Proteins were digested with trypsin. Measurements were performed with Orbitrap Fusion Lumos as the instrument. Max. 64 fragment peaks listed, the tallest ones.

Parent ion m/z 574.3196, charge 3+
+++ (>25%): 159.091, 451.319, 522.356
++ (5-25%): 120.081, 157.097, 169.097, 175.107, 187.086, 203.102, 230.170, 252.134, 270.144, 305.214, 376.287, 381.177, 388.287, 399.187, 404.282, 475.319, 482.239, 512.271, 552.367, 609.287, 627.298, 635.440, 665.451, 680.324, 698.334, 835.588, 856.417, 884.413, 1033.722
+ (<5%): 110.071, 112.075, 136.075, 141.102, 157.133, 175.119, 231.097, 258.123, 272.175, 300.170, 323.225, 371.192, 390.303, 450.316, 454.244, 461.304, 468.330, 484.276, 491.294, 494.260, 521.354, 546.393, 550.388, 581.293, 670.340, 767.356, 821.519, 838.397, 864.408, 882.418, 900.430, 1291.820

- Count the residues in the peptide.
  The peptide is 13 residues long.

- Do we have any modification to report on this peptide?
  Yes. Modification list: a TMTpro tag on K13.

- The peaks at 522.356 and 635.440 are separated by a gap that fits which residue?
  The observed gap, 113.084, agrees with the residue mass of leucine or isoleucine (L/I), 113.084.

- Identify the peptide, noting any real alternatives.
  * TTPATELDAWLAK[TMTpro] (prob. 0.99)

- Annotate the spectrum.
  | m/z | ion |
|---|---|
| 141.10 | internal-PA-CO |
| 159.09 | W immonium |
| 169.10 | internal-PA |
| 175.11 | a_2 |
| 203.10 | b_2 |
| 231.10 | internal-TE |
| 252.13 | internal-TPA-H2O |
| 258.12 | internal-AW |
| 270.14 | internal-TPA |
| 272.18 | internal-WL-CO |
| 300.17 | internal-WL |
| 305.21 | whole tag |
| 371.19 | b_4 |
| 399.19 | internal-PATE |
| 451.32 | y_1 |
| 512.27 | internal-PATEL |
| 522.36 | y_2 |
| 627.30 | internal-PATELD |
| 635.44 | y_3 |
| 821.52 | y_4 |
| 882.42 | b_9-H2O |
| 900.43 | b_9 |

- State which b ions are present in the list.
  b2, b4 and b9.

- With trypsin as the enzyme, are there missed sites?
  Zero.

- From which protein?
  UPF0696 protein C11orf68 homolog (Bles03, Q8VD62), residues 91 to 103.

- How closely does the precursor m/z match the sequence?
  Error in ppm: +0.1 (calculated m/z 574.3195).